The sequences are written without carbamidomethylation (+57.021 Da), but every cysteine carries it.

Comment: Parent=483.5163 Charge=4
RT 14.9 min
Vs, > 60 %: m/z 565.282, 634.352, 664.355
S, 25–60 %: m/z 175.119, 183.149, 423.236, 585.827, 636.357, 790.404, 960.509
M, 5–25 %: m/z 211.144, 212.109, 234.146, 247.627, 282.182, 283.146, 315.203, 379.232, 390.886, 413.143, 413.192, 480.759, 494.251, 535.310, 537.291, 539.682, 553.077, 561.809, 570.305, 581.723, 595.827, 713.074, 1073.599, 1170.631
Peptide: RHEAAVPPLAVSSSRPEK - probable
PTMs: none
Formula: C83H139N27O26
Precursor error: -1.2 ppm
Explained intensity: 80%
Bonds covered: 8 of 17
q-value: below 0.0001
Protein's organism: Mus musculus
Precursor neutral mass: 1930.036 Da
Annotation:
ion	m/z
internal PL-CO	183.149
internal PL	211.144
b3^2+	212.109
b4^2+	247.627
internal PLA	282.182
b5^2+	283.146
internal PPLA	379.232
y11^3+	390.886
y12^3+	423.236
y9^2+	480.759
b4	494.251
a5	537.291
b5	565.282
y11^2+	585.827
y12^2+	634.352
a6	636.357
b6	664.355
y7	790.404
y9	960.509
y10	1073.599
y11	1170.631

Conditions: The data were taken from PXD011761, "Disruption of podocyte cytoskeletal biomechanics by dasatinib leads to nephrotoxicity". This one is from Mus musculus. Sample conditions: strain: conditionally immortalized mouse podocyte line; material: differentiated podocytes (cultured cells); treatment: dasatinib; dose: 2 µM; time: 1 h treatment; extract: phosphotyrosine immunoprecipitation, in-gel trypsin digest. The digestion used trypsin. Spectra were acquired on Q Exactive.